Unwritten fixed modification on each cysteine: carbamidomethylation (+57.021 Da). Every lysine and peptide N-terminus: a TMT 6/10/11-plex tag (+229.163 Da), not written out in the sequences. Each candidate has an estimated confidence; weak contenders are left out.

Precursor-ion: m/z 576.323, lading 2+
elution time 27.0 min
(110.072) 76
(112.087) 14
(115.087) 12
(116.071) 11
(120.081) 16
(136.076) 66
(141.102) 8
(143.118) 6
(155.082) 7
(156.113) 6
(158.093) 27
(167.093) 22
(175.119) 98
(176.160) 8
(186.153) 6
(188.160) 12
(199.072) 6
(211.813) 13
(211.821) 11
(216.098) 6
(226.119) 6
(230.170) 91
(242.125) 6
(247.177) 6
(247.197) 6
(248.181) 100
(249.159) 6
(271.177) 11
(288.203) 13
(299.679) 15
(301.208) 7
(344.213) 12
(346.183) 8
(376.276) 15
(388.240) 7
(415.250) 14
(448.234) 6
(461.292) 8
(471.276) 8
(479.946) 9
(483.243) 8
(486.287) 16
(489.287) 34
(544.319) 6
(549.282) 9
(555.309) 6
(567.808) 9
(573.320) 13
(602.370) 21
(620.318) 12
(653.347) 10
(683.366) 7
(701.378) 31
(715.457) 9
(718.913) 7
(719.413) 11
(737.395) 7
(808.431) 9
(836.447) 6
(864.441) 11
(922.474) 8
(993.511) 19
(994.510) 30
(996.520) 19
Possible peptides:
#1 NAASQYLR: 0.99
Modifications: only the fixed ones | Molecular formula: C47[13C]4H83N14[15N]O15 | Calculated mass: 1150.6298 Da
Explained peaks:
175.119  y1 +R
288.203  y2 +L
737.395  y6
808.431  y7 +A
344.213  b1 +N
415.250  b2 +A
486.287  b3 +A
573.320  b4 +S
701.378  b5 +Q
864.441  b6 +Y
158.093  y1-NH3
271.177  y2-NH3
555.309  b4-H2O
683.366  b5-H2O
836.447  a6
567.808  precursor-NH3++
112.087  R-NH3 immonium
136.076  Y immonium
230.170  cleaved tag

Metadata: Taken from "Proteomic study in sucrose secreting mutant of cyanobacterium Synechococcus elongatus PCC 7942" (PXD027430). Sample from Synechococcus elongatus PCC 7942 = FACHB-805. Protein pellets digested with trypsin in ammonium bicarbonate/trifluoroethanol after TCEP/iodoacetamide; C18 StageTip cleanup; TMT labelling, pooled, SepPak cleanup; nanoLC C18 125 min gradient; Q Exactive HF-X, top-10 HCD. The sample: strain: PCC 7942. The proteins were cleaved with trypsin.